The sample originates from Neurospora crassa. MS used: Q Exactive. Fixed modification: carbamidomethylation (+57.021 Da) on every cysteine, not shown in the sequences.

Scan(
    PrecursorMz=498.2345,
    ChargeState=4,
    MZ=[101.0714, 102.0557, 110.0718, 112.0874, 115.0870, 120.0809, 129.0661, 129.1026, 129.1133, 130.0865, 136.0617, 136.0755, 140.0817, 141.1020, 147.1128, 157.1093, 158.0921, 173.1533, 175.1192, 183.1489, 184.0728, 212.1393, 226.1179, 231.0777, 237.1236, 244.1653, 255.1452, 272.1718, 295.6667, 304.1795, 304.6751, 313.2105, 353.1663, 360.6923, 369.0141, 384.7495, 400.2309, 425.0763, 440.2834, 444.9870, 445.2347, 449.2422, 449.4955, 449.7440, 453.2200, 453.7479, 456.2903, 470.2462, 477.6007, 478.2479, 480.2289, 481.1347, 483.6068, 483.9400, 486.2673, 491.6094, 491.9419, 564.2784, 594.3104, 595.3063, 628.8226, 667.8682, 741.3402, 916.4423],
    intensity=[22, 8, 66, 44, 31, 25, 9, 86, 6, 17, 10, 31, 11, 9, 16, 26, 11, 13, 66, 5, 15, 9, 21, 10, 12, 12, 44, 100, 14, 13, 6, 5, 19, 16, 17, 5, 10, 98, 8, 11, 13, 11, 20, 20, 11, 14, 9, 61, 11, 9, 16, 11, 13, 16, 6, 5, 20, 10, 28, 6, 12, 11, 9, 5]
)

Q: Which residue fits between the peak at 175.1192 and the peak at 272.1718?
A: Subtraction gives 97.0526, which matches the residue mass of proline (P) (97.0528).

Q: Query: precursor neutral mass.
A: Result 1988.909 Da; calc: (m/z − 1.00728) × 4.

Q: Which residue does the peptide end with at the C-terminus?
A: The residue is arginine (R).

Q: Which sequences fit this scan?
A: RRS[Phospho]RS[Phospho]PAALDRYEPR
Estimated probability: 99%

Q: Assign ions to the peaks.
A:
y1 +R: 175.1192
y2 +P: 272.1718
y4 +YE: 564.2784
y5^2+ +R: 360.6923
y10^2+: 594.3104
b2 +RR: 313.2105
b2^2+: 157.1093
y1-NH3: 158.0921
y2-NH3: 255.1452
y11-H3PO4^2+: 628.8226
b5-H3PO4^2+: 353.1663
a1: 129.1133
imm E: 102.0557
imm R-NH3: 112.0874
imm Y: 136.0755

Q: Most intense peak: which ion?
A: m/z 272.1718 represents y2, namely the last 2 residues (PR), charge 1+.